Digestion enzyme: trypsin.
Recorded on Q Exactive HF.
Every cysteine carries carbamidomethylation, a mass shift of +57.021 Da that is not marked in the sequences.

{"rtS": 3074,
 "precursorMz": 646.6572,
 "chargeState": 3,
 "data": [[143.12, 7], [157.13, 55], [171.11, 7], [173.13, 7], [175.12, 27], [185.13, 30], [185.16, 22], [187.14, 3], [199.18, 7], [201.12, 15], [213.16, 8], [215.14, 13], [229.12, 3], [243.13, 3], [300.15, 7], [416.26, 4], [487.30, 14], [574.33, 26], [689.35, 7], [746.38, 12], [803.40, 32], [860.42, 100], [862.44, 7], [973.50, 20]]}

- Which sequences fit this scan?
  ALSTGAMFSVIGGGDSAAAVR 99%

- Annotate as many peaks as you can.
  860.42 y10 | 157.13 a2 | 803.40 y9 | 185.13 b2 | 175.12 y1 | 574.33 y6 | 185.16 int(VI-CO) | 973.50 y11 | 201.12 int(LS) | 487.30 y5 | 746.38 y8 | 213.16 int(VI) | 171.11 int(IG) | 689.35 y7 | 173.13 int(LS-CO) | 143.12 int(IG-CO) | 416.26 y4

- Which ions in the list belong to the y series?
  y1, y4, y5, y6, y7, y8, y9, y10 and y11.